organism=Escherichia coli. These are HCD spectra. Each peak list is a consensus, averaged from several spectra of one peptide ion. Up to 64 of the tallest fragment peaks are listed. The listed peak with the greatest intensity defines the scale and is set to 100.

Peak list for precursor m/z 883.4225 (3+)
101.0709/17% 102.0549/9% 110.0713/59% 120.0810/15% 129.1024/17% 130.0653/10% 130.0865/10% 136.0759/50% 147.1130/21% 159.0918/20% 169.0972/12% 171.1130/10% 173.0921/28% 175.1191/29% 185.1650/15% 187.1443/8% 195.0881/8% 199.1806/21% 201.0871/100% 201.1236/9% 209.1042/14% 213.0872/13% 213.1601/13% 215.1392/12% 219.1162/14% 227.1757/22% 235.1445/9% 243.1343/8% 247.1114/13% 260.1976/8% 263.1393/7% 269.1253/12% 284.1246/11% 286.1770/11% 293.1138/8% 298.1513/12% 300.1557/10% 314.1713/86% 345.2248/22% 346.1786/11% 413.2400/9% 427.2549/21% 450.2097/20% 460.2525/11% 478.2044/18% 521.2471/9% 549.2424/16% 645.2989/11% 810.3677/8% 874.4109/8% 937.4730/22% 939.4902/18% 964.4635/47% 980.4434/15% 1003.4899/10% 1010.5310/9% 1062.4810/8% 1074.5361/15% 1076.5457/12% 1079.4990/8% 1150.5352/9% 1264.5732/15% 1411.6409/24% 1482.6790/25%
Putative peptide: AEIIVYPDAGHAFNADYRPSYHAA (confidence 99%)
Theoretical neutral mass: 2647.2455 Da
Cleavages seen: 13 of 23
Protein: Putative carboxymethylenebutenolidase (ysgA, P56262)
Position in protein: 226-249
Organism: Escherichia coli
Stretches of unproven order: A1-E2, V5-Y6, P7-G10, Y17-R18, P19-Y21, H22-A24
Peak assignments:
101.0709/17% [n/a] 102.0549/9% [imm(E)] 110.0713/59% [imm(H)] 120.0810/15% [imm(F)] 129.1024/17% [n/a] 130.0653/10% [n/a] 130.0865/10% [n/a] 136.0759/50% [imm(Y)] 147.1130/21% [n/a] 159.0918/20% [n/a] 169.0972/12% [n/a] 171.1130/10% [n/a] 173.0921/28% [a(2)] 175.1191/29% [n/a] 185.1650/15% [int(IV-28)] 187.1443/8% [n/a] 195.0881/8% [int(GH)] 199.1806/21% [int(II-28)] 201.0871/100% [b(2)] 201.1236/9% [n/a] 209.1042/14% [int(HA)] 213.0872/13% [int(PD)] 213.1601/13% [int(IV)] 215.1392/12% [int(EI-28)] 219.1162/14% [int(AF)] 227.1757/22% [int(II)] 235.1445/9% [int(VY-28)] 243.1343/8% [int(EI)] 247.1114/13% [n/a] 260.1976/8% [n/a] 263.1393/7% [int(VY)] 269.1253/12% [n/a] 284.1246/11% [int(PDA)] 286.1770/11% [a(3)] 293.1138/8% [n/a] 298.1513/12% [y(3)] 300.1557/10% [n/a] 314.1713/86% [b(3)] 345.2248/22% [n/a] 346.1786/11% [n/a] 413.2400/9% [n/a] 427.2549/21% [b(4)] 450.2097/20% [n/a] 460.2525/11% [n/a] 478.2044/18% [int(PDAGH)] 521.2471/9% [n/a] 549.2424/16% [int(PDAGHA)] 645.2989/11% [y(6)] 810.3677/8% [y(14)(2+)] 874.4109/8% [n/a] 937.4730/22% [n/a] 939.4902/18% [n/a] 964.4635/47% [y(8)] 980.4434/15% [y(18)(2+)] 1003.4899/10% [n/a] 1010.5310/9% [n/a] 1062.4810/8% [n/a] 1074.5361/15% [n/a] 1076.5457/12% [n/a] 1079.4990/8% [y(9)] 1150.5352/9% [y(10)] 1264.5732/15% [y(11)] 1411.6409/24% [y(12)] 1482.6790/25% [y(13)]